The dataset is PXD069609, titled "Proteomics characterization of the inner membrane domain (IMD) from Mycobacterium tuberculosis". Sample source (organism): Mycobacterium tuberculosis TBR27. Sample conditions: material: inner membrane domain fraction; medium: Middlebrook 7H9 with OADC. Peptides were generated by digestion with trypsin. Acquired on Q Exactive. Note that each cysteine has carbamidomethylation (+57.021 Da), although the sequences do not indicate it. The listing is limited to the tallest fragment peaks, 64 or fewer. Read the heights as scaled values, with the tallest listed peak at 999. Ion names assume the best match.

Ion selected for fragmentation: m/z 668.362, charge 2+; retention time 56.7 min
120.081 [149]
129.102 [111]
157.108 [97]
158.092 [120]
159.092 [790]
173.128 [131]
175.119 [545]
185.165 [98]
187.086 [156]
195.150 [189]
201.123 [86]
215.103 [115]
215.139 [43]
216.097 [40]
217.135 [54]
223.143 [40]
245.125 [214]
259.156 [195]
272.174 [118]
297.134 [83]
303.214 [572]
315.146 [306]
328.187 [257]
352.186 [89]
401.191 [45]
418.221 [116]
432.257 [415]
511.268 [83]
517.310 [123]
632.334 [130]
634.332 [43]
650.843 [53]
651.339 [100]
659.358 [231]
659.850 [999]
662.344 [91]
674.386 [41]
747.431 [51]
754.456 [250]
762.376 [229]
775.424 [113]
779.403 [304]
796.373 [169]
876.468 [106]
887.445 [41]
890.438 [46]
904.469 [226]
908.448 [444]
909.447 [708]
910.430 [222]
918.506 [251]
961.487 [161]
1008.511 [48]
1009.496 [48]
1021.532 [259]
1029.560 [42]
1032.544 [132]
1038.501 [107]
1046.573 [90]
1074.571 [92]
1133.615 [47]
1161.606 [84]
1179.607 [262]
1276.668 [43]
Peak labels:
120.08	imm F
157.11	y1-H2O
158.09	y1-NH3
175.12	y1
245.13	y2-NH3
401.19	b3-NH3
418.22	b3
432.26	y4
659.36	precursor-H2O++
659.85	precursor-NH3++
662.34	b5
674.39	y6
747.43	a6
775.42	b6
876.47	a7
887.45	b7-NH3
904.47	b7
918.51	y8
961.49	b8
1032.54	y9
1046.57	a9
1074.57	b9
1133.62	a10
1161.61	b10
1179.61	y10
Hits: {"RFNPFLEGLSR": 0.99}
PTMs: none
Formula: C61H94N18O16
Calculated monoisotopic mass: 1334.7095 Da
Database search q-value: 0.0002
Organism: Mycobacterium tuberculosis
Neutral mass: 1334.709 Da
Probable co-eluting peptide: GAWLEFDVDKR (2+), giving y2 303.21, b3 315.15, y4 517.31, y5 632.33, y6 779.40, y7 908.45, y8 1021.53